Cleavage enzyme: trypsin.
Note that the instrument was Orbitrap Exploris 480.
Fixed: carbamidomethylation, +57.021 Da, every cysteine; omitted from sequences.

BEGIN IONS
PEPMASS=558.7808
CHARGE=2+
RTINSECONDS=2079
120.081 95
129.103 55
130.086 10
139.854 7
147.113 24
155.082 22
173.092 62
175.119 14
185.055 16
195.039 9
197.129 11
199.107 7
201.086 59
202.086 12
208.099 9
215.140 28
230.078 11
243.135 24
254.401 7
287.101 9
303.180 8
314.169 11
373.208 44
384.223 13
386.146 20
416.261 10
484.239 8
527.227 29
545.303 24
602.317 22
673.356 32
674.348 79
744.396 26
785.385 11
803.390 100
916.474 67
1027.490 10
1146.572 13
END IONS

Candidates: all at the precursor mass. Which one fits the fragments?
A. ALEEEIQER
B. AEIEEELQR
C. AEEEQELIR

B, AEIEEELQR. Totals of matched b and y ions: 5 for A, 9 for B and 3 for C.

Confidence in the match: firm
Assignments:
173.092 → a2
175.119 → y1
201.086 → b2
215.140 → int. EI-CO
243.135 → int. EI
303.180 → y2
314.169 → b3
416.261 → y3
545.303 → y4
674.348 → y5
785.385 → y6-H2O
803.390 → y6
916.474 → y7